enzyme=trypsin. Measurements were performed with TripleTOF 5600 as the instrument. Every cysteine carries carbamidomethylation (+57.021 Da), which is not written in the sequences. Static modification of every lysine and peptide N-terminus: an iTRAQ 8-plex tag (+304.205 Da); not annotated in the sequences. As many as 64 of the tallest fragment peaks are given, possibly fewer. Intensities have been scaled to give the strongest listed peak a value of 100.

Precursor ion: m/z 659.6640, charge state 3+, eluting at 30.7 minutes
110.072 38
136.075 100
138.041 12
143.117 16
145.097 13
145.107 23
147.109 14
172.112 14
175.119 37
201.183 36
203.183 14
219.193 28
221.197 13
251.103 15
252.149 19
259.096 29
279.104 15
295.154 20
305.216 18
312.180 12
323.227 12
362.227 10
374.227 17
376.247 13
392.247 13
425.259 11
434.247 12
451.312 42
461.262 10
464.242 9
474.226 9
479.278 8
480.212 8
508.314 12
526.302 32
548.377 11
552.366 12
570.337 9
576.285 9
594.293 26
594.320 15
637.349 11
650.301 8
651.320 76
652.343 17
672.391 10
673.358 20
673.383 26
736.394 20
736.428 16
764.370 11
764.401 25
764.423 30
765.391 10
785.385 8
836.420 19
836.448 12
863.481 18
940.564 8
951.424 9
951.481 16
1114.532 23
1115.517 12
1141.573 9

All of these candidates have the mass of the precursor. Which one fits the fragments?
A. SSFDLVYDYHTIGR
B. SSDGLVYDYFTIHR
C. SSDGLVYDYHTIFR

Candidate B. Matched b and y ions per candidate: 3 for A, 15 for B and 12 for C.

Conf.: 99%
Explained peaks: {"175.119": "y1", "312.180": "y2", "425.259": "y3", "526.302": "y4", "673.383": "y5", "836.448": "y6", "951.481": "y7", "1114.532": "y8", "392.247": "b1", "479.278": "b2", "594.293": "b3", "651.320": "b4", "764.401": "b5", "863.481": "b6", "1141.573": "b8", "295.154": "y2-NH3", "461.262": "b2-H2O", "576.285": "b3-H2O", "110.072": "H immonium", "136.075": "Y immonium", "305.216": "intact tag"}